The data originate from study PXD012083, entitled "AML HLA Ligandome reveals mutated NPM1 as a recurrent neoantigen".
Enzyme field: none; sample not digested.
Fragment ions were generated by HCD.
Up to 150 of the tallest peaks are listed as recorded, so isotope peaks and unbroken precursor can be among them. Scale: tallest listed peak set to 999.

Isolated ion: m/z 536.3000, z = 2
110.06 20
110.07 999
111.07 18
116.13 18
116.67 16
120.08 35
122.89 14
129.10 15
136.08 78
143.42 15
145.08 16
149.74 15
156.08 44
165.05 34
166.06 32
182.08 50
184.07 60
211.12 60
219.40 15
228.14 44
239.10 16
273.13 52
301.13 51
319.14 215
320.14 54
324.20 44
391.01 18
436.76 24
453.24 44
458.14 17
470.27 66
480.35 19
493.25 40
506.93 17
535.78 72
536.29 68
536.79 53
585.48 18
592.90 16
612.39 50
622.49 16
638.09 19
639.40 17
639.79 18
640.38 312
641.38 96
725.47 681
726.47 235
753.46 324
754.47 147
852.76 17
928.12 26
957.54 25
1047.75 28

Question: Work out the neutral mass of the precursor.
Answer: 1070.585 Da, where the mass equals 2 times (m/z − 1.00728).

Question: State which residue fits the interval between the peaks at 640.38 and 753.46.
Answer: The step is 113.08; leucine or isoleucine (L/I) has residue mass 113.08 and matches it.

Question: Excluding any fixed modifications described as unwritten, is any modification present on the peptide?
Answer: None.

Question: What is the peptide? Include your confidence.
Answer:
1) ARIEIGLHY 99%

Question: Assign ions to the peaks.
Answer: 182.08 y1, 319.14 y2, 228.14 b2, 470.27 b4, 640.38 b6, 753.46 b7, 301.13 y2-H2O, 211.12 b2-NH3, 324.20 b3-NH3, 453.24 b4-NH3, 436.76 b8-H2O^2, 725.47 a7, 110.07 Imm-H, 136.08 Imm-Y, 111.07 Imm-H M+1, 320.14 y2 M+1, 641.38 b6 M+1, 726.47 a7 M+1, 754.47 b7 M+1